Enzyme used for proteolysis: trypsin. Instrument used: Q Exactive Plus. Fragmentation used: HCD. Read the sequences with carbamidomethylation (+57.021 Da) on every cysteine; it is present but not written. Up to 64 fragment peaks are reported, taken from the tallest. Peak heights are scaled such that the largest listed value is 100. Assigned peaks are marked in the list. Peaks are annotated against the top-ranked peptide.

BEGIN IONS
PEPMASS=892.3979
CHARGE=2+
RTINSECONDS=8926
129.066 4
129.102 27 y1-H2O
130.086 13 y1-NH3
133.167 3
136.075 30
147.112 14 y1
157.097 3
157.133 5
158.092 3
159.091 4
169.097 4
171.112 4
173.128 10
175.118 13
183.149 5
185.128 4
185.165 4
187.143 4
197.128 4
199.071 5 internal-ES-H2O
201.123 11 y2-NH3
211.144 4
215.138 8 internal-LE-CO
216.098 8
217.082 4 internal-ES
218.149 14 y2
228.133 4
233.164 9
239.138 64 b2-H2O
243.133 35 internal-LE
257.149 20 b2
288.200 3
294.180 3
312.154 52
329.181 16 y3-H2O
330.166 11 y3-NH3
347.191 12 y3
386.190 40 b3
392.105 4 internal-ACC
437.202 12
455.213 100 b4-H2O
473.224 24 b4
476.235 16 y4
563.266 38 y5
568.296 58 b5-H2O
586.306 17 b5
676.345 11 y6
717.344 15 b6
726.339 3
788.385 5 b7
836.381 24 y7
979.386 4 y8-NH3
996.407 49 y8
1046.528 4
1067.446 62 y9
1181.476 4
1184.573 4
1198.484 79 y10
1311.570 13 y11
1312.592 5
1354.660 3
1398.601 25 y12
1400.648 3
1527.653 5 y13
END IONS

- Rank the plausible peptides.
  (ac)-TLESIMACCLSEEAK (0.99)

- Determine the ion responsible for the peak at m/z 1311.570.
  The ion y11 gives the peak at m/z 1311.570; it corresponds to the last 11 residues (IMACCLSEEAK), charge 1+.

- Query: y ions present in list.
  y1, y2, y3, y4, y5, y6, y7, y8, y9, y10, y11, y12 and y13.

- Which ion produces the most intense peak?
  m/z 455.213 is b4-H2O: the first 4 residues (TLES), charge 1+ after loss of water.